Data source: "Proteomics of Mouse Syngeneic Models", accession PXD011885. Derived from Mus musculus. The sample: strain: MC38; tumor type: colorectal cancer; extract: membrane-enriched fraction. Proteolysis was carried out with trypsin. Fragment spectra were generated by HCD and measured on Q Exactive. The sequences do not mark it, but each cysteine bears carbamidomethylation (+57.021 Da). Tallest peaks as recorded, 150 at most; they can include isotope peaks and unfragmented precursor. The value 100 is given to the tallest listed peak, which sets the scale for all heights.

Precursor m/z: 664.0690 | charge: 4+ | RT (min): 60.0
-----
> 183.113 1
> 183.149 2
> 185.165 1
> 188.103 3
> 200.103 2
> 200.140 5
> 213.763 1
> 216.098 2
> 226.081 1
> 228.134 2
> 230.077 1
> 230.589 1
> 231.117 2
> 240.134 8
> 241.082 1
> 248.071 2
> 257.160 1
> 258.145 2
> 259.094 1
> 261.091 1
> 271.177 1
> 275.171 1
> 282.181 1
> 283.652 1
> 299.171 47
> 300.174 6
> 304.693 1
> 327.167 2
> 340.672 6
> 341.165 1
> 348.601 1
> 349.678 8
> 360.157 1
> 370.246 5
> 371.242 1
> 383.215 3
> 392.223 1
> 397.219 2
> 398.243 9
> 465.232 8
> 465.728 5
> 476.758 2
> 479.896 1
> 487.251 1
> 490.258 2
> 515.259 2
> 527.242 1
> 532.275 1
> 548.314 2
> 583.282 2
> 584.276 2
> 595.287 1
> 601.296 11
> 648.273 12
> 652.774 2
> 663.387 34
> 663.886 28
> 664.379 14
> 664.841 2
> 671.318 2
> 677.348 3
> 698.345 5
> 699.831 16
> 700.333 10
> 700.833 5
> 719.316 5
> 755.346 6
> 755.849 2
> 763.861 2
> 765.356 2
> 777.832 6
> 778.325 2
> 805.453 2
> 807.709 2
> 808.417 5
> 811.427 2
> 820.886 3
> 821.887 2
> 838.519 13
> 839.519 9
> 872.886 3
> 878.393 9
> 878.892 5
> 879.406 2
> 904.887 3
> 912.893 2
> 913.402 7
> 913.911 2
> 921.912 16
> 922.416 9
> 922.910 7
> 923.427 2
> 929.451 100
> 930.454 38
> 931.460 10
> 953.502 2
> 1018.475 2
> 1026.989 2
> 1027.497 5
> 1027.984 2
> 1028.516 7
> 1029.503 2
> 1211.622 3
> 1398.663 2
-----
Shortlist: {"NTQKEPISDNQGMEEFKESSVQK": 0.99}
Formula: C110H177N31O43S; Error: +5.0 ppm; Protein's organism: Mus musculus; Measured neutral mass: 2652.247 Da; Stretches of unproven order: N1-T2, Q3-E5, M13-E15, S19-V21, Q22-K23
Annotation:
  188.103 a2
  216.098 b2
  257.160 y2-H2O
  258.145 y2-NH3
  275.171 y2
  340.672 b6-H2O++
  341.165 b6-NH3++
  349.678 b6++
  397.219 b7-H2O++
  476.758 y8++
  487.251 internal-TQKE
  532.275 y9-H2O++
  548.314 y5
  583.282 b5-H2O
  584.276 b5-NH3
  601.296 b5
  671.318 y11++
  677.348 y6
  698.345 b6
  699.831 y12++
  700.333 y12++ M+1
  700.833 y12++ M+2
  755.346 y13-NH3++
  755.849 y13-NH3++ M+1
  763.861 y13++
  777.832 b14-H2O++
  778.325 b14-NH3++
  805.453 y7
  811.427 b7
  820.886 y14++
  878.393 y15++
  878.892 y15++ M+1
  912.893 y16-H2O++
  913.402 y16-NH3++
  913.911 y16-NH3++ M+1
  921.912 y16++
  922.416 y16++ M+1
  922.910 y16++ M+2
  1018.475 y18-NH3++
  1026.989 y18++
  1027.497 y18++ M+1
  1398.663 y12
Likely also present: VAQVPLAPECSR (2+, m/z 663.85): b3 299.171, b4 398.243, y5 648.273, y6 719.316, y8 929.451, y9 1028.516